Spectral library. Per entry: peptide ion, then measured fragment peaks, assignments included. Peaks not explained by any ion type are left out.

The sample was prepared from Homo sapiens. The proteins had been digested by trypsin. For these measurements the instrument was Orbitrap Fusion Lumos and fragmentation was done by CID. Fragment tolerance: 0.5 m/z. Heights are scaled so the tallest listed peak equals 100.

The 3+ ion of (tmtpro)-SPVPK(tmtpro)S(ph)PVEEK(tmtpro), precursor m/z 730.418
392.16|4.5 (b1); 451.30|2.0 (y1);
559.27|3.6 (b5^2); 588.32|12.9 (b3);
589.25|2.0 (b3 iso1); 594.09|29.2 (b6-H3PO4^2);
692.24|9.2 (b8-H3PO4^2 or y3-NH3); 698.00|100.0 (precursor-H3PO4^3);
709.45|31.2 (y3); 741.09|2.0 (b8^2);
752.59|7.2 (y8-H3PO4^2); 801.65|6.5 (y8^2);
850.64|3.5 (y10-H3PO4^2); 905.53|13.9 (y5);
906.46|8.1 (y5 iso1)
Certainty: confident

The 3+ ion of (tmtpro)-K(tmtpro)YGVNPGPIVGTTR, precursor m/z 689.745
434.24|9.2 (y4); 449.24|5.7 (y9^2);
450.64|15.4 (b2^2); 479.24|18.8 (b3^2);
528.76|44.7 (b4^2); 533.28|7.0 (y5);
585.80|100.0 (b5^2); 634.43|9.8 (b6^2);
657.31|18.7 (y13-NH3^2 or y13-H2O^2); 662.97|31.7 (b7^2);
683.97|21.6 (precursor-H2O^3); 743.45|17.4 (y7);
744.35|6.4 (y7 iso1); 768.04|15.7 (b9^2);
800.48|10.9 (y8); 817.56|13.5 (b10^2);
896.74|5.1 (b12^2); 897.48|68.4 (y9);
898.47|26.9 (y9 iso1); 1011.55|32.0 (y10);
1012.51|11.6 (y10 iso1); 1056.58|5.5 (b4);
1167.58|8.3 (y12); 1170.72|8.3 (b5);
1330.65|11.0 (y13); 1331.69|6.0 (y13 iso1)
Certainty: confident

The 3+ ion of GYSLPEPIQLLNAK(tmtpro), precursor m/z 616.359
290.10|7.2 (b3-H2O); 308.17|5.0 (b3);
403.16|18.5 (b4-H2O); 404.12|3.4 (b4-H2O iso1);
421.23|12.0 (b4); 451.35|22.1 (y1);
452.35|2.8 (y1 iso1); 495.93|15.4 (y6^2);
522.35|9.8 (y2); 600.84|38.7 (y8^2);
606.54|10.5 (b11^2); 629.28|4.3 (b6-H2O);
636.37|18.2 (y3); 637.34|3.9 (y3 iso1);
647.28|16.8 (b6); 648.26|5.0 (b6 iso1);
699.14|10.8 (b13^2); 714.10|100.0 (y10^2);
770.57|3.1 (y11^2); 814.10|4.5 (y12^2);
857.50|9.7 (b8); 858.43|3.2 (b8 iso1);
985.52|2.5 (b9); 1098.56|3.2 (b10);
1211.64|2.4 (b11)
Certainty: confident